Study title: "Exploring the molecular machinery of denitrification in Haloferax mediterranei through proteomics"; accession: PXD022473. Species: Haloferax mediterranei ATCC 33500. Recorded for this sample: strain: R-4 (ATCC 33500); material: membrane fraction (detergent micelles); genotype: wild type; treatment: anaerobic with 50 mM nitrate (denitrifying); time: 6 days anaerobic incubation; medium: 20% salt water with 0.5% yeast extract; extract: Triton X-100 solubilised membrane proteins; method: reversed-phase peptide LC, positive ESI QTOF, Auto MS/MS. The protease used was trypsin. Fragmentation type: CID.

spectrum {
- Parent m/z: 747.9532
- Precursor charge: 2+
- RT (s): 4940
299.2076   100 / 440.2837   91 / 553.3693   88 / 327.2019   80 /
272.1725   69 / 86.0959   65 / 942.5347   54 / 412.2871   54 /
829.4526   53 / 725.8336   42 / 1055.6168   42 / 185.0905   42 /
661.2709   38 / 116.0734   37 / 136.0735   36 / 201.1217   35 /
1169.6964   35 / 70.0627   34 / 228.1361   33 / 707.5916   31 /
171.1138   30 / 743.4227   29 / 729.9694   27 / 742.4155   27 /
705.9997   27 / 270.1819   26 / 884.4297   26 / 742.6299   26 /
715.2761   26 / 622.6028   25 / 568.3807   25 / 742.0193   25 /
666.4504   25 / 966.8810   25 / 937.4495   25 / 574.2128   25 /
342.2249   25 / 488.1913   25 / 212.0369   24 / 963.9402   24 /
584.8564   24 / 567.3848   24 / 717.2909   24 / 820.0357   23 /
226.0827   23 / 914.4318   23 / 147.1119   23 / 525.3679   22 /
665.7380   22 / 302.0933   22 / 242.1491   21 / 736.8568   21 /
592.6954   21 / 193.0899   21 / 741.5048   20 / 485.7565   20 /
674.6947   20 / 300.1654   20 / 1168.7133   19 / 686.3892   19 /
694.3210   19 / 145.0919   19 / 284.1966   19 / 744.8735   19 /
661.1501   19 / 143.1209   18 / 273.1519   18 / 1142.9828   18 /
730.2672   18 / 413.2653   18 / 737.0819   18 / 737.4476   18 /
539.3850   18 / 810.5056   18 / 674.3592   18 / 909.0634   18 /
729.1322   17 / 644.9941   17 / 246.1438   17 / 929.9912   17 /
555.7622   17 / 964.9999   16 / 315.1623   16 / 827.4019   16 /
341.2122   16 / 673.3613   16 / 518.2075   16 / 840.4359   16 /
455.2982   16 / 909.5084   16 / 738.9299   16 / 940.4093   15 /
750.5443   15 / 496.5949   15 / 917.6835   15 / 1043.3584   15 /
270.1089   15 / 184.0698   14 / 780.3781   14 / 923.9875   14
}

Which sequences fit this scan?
{"VAGVILLSGVTNVPR": "99%"}

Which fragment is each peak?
[(70.0627, "immonium P"), (86.0959, "immonium L/I"), (171.1138, "b2"), (228.1361, "b3"), (270.1819, "int. GVI"), (272.1725, "y2"), (299.2076, "a4"), (327.2019, "b4"), (440.2837, "b5"), (553.3693, "b6"), (584.8564, "y11^2+"), (666.4504, "b7"), (742.4155, "y7"), (810.5056, "b9"), (829.4526, "y8"), (942.5347, "y9"), (1055.6168, "y10"), (1168.7133, "y11")]

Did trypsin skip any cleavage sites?
None present.